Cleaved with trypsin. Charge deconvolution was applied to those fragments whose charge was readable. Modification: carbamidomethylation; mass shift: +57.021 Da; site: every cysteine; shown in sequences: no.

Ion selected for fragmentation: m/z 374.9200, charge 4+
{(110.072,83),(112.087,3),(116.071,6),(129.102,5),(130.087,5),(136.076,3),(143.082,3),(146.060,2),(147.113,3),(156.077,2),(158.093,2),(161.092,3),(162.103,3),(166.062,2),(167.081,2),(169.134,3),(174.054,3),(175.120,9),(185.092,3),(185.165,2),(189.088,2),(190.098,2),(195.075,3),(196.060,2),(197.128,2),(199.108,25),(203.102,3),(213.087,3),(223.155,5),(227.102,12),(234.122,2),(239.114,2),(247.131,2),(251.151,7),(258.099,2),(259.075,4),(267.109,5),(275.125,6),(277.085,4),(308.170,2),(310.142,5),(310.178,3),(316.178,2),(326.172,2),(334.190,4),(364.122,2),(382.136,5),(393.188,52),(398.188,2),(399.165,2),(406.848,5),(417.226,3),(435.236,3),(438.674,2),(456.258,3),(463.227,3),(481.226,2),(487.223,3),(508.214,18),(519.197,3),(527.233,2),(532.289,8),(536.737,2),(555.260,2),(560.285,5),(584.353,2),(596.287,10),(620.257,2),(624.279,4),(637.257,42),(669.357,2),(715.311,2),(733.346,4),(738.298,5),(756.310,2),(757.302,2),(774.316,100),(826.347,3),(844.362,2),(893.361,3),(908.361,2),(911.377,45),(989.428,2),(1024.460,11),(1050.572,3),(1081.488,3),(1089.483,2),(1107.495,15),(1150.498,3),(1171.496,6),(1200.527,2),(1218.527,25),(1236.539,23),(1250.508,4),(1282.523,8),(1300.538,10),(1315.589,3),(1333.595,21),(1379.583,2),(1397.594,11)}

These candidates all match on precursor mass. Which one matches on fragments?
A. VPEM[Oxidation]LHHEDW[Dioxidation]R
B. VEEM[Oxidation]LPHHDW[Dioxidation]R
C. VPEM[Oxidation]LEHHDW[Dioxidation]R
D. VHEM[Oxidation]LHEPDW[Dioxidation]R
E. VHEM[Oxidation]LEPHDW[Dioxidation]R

A: VPEM[Oxidation]LHHEDW[Dioxidation]R.

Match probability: 90%
Ions assigned:
y(1) 175.120
y(2) 393.188
y(3) 508.214
y(4) 637.257
y(5) 774.316
y(6) 911.377
y(7) 1024.460
y(8) 1171.496
y(9) 1300.538
y(10) 1397.594
b(2) 197.128
b(3) 326.172
y(1)-NH3 158.093
y(5)-H2O 756.310
y(6)-H2O 893.361
y(8)-CH4SO 1107.495
y(9)-CH4SO 1236.539
y(9)-H2O 1282.523
y(10)-CH4SO 1333.595
y(10)-H2O 1379.583
a(2) 169.134
PE-CO internal 199.108
LH-CO internal 223.155
PE internal 227.102
HE-CO internal 239.114
HH-CO internal 247.131
LH internal 251.151
EM[Oxidation]-H2O internal 259.075
HE internal 267.109
HH internal 275.125
EM[Oxidation] internal 277.085
HED-H2O internal 364.122
HED internal 382.136
M[Oxidation]LH internal 398.188
PEM[Oxidation]L internal 487.223
HHED internal 519.197
PEM[Oxidation]LH internal 624.279
imm. H 110.072
imm. R-NH3 112.087